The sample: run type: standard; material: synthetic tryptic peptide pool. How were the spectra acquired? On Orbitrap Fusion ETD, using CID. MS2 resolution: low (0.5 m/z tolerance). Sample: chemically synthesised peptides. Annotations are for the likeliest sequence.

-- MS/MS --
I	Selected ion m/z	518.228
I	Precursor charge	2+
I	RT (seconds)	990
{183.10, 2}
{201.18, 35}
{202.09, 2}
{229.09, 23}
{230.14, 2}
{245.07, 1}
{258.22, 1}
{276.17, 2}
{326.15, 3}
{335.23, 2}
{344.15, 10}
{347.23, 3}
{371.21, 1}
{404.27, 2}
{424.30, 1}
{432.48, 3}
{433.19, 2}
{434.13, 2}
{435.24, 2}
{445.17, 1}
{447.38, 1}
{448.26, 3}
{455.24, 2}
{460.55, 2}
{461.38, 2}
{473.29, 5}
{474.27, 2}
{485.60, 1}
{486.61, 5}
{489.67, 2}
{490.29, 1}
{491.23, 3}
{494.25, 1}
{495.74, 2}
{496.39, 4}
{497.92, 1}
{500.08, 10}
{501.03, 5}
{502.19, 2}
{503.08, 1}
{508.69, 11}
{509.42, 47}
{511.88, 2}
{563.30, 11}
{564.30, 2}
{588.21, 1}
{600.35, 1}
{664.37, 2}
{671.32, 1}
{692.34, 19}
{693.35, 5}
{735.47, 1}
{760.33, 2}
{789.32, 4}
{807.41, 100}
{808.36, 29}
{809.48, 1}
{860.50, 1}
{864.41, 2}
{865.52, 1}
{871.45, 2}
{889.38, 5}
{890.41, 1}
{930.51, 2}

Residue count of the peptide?
9 residues.

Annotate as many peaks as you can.
276.17 (y2 +EK), 347.23 (y3 +A), 448.26 (y4 +T), 563.30 (y5 +D), 692.34 (y6 +E), 807.41 (y7 +D), 229.09 (b2 +DL), 344.15 (b3 +D), 473.29 (b4 +E), 760.33 (b7 +DTA), 889.38 (b8 +E), 789.32 (y7-H2O), 326.15 (b3-H2O), 201.18 (a2), 509.42 (precursor-H2O++), 474.27 (b4 13C), 564.30 (y5 13C), 693.35 (y6 13C), 808.36 (y7 13C), 890.41 (b8 13C)

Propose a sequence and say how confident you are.
DLDEDTAEK
Confidence: 99%

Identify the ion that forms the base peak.
You are looking at y7 at m/z 807.41, which corresponds to the last 7 residues (DEDTAEK), charge 1+.